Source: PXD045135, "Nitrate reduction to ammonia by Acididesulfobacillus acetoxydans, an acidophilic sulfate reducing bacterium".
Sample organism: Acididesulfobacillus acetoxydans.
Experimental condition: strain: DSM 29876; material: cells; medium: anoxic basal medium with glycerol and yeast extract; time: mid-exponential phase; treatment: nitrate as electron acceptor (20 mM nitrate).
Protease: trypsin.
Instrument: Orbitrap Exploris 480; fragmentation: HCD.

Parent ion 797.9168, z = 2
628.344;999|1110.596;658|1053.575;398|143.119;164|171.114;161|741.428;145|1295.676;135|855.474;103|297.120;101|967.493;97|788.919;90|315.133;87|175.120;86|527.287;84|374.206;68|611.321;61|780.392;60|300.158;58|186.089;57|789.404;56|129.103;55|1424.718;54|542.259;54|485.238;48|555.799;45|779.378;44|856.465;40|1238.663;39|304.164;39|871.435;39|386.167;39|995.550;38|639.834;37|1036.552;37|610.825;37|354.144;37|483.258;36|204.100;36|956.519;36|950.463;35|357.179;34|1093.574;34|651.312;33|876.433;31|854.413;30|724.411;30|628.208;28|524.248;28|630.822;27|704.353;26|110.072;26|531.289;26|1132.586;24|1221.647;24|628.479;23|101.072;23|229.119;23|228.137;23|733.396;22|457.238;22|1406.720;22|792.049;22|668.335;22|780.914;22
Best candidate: AVEGQGPTNIPNLER
Probability: 99%
PTMs: none
Formula: C67H111N21O24
Calculated monoisotopic mass: 1593.8111 Da
Precursor error: +5.0 ppm
Matched intensity: 83%
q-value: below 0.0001
Observed mass: 1593.819 Da
Peak identities:
  175.120 y1
  304.164 y2
  531.289 y4
  628.344 y5
  741.428 y6
  855.474 y7
  956.519 y8
  1053.575 y9
  527.287 y9(2+)
  1110.596 y10
  555.799 y10(2+)
  1238.663 y11
  1295.676 y12
  1424.718 y13
  171.114 b2
  300.158 b3
  357.179 b4
  485.238 b5
  542.259 b6
  854.413 b9
  967.493 b10
  611.321 y5-NH3
  1036.552 y9-NH3
  1093.574 y10-NH3
  610.825 y11-H2O(2+)
  639.834 y12-NH3(2+)
  1406.720 y13-H2O
  704.353 y13-NH3(2+)
  524.248 b6-H2O
  950.463 b10-NH3
  143.119 a2
  788.919 p-H2O(2+)
  789.404 p-NH3(2+)
  186.089 int(GQ)
  228.137 int(NI)
  229.119 int(VE)
  297.120 int(EGQ-H2O)
  315.133 int(EGQ)
  101.072 imm Q